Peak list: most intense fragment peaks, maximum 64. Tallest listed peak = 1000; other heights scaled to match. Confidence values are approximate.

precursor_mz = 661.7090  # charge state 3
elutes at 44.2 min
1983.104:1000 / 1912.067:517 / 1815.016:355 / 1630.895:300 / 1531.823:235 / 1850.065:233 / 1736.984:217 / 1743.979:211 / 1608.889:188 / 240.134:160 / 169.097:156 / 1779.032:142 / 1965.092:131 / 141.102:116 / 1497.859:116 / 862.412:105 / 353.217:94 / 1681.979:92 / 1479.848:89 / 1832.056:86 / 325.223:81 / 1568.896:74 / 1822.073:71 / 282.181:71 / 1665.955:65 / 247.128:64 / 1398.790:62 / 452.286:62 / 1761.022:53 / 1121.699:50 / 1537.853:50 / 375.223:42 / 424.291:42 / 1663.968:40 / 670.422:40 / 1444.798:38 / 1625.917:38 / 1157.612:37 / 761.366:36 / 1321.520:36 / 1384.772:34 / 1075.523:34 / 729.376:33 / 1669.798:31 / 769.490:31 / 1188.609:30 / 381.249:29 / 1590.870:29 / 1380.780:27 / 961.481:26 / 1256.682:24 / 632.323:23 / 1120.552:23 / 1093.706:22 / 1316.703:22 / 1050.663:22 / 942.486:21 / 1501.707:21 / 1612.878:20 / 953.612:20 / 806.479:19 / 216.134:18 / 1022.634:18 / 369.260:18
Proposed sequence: APALVSKKLNVTEQEKID (very strong, 99%)
Modified residues: none
Chemical formula: C87H151N23O29
Calculated mass: 1982.1048 Da
From protein: Alpha-enolase (ENO1, P06733)
Location: 74-91
Stretches of unproven order: none
Peak annotations:
1983.104:1000 = prec / 1912.067:517 = y17 / 1815.016:355 = y16 / 1630.895:300 = y14 / 1531.823:235 = y13 / 1850.065:233 = b17 / 1736.984:217 = b16 / 1743.979:211 = y15 / 1608.889:188 = b15 / 240.134:160 = b3 / 169.097:156 = b2 / 1779.032:142 = unassigned / 1965.092:131 = unassigned / 141.102:116 = a2 / 1497.859:116 = unassigned / 862.412:105 = y7 / 353.217:94 = b4 / 1681.979:92 = unassigned / 1479.848:89 = b14 / 1832.056:86 = b17-H2O / 325.223:81 = a4 / 1568.896:74 = unassigned / 1822.073:71 = a17 / 282.181:71 = internal PAL / 1665.955:65 = unassigned / 247.128:64 = y2 / 1398.790:62 = unassigned / 452.286:62 = b5 / 1761.022:53 = unassigned / 1121.699:50 = b11 / 1537.853:50 = unassigned / 375.223:42 = y3 / 424.291:42 = a5 / 1663.968:40 = unassigned / 670.422:40 = unassigned / 1444.798:38 = y12 / 1625.917:38 = unassigned / 1157.612:37 = unassigned / 761.366:36 = y6 / 1321.520:36 = unassigned / 1384.772:34 = unassigned / 1075.523:34 = y9 / 729.376:33 = unassigned / 1669.798:31 = unassigned / 769.490:31 = unassigned / 1188.609:30 = y10 / 381.249:29 = internal PALV / 1590.870:29 = b15-H2O / 1380.780:27 = unassigned / 961.481:26 = y8 / 1256.682:24 = unassigned / 632.323:23 = y5 / 1120.552:23 = unassigned / 1093.706:22 = a11 / 1316.703:22 = y11 / 1050.663:22 = unassigned / 942.486:21 = unassigned / 1501.707:21 = unassigned / 1612.878:20 = y14-H2O / 953.612:20 = unassigned / 806.479:19 = unassigned / 216.134:18 = internal SK / 1022.634:18 = b10 / 369.260:18 = unassigned

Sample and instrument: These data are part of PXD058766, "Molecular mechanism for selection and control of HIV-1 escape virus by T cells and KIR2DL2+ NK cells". The study's record names Homo sapiens and Human immunodeficiency virus 1. Sample details: strain: CD4.221-C*12:02; material: B lymphoblastoid cells; treatment: HIV-1 NL4-3 infection; genotype: virus wild type; time: 3 days post infection; extract: HLA class I peptides (W6/32 immunoprecipitation); fraction: even fraction pool. Sample preparation did not include digestion with a protease. Instrument of acquisition: Q Exactive HF.